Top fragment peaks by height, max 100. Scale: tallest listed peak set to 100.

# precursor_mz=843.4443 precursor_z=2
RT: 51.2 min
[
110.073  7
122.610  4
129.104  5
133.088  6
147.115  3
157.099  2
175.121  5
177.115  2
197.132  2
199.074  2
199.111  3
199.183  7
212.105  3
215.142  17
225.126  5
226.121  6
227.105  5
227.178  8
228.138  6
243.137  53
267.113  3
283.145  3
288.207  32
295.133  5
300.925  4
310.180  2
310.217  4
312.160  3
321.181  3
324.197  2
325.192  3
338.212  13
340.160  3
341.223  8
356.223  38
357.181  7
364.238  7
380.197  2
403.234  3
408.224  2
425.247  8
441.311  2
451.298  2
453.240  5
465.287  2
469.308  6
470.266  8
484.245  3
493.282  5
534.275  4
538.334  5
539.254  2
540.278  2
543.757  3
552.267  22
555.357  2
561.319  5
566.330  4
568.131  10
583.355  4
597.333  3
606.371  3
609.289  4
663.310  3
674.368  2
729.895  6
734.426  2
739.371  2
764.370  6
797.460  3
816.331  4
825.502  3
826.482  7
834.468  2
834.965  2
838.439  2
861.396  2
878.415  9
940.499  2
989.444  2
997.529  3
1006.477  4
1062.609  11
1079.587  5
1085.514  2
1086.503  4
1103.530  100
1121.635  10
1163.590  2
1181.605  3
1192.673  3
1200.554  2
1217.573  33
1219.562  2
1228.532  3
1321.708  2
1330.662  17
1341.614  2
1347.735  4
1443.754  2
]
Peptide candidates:
1. ELILNPQNTEMDIR, probability 99%
PTMs: none; Molecular formula: C71H120N20O25S; Monoisotopic mass: 1684.8454 Da; Matched intensity: 63%; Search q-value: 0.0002; Protein: Thymidylate kinase (tmk, A0AAW8R622); Location: 52-65; Species: Carnobacterium divergens; Precursor neutral mass: 1684.874 Da
Ions assigned: {"175.121": "y1 +R", "288.207": "y2 +I", "403.234": "y3 +D", "534.275": "y4 +M", "764.370": "y6 +TE", "878.415": "y7 +N", "1006.477": "y8 +Q", "1103.530": "y9 +P", "552.267": "y9(2+)", "1217.573": "y10 +N", "609.289": "y10(2+)", "1330.662": "y11 +L", "1443.754": "y12 +I", "243.137": "b2 +EL", "356.223": "b3 +I", "469.308": "b4 +L", "583.355": "b5 +N", "861.396": "y7-NH3", "989.444": "y8-NH3", "1085.514": "y9-H2O", "1086.503": "y9-NH3", "543.757": "y9-NH3(2+)", "1200.554": "y10-NH3", "225.126": "b2-H2O", "338.212": "b3-H2O", "451.298": "b4-H2O", "566.330": "b5-NH3", "215.142": "a2", "441.311": "a4", "555.357": "a5", "212.105": "int(NP)", "226.121": "int(PQ)", "228.138": "int(LN)", "325.192": "int(LNP)", "341.223": "int(ILN)"}
Looks chimeric with: LLHELGALVTVNDYK, 2+, precursor 842.98. Ions: y1 147.115, b2 227.178, y2 310.180, b3 364.238, b4 493.282, y4 539.254, b5 606.371, b7 734.426, y6 739.371, y7 838.439, y10 1079.587, y11 1192.673, y12 1321.708

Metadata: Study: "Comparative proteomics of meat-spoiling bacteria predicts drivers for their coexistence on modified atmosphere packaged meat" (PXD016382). Recorded for this sample: material: bacterial cells; medium: meat simulation medium; time: exponential growth phase. Peptides were produced with trypsin as the protease. MS2 spectra: HCD, acquired on Q Exactive HF-X.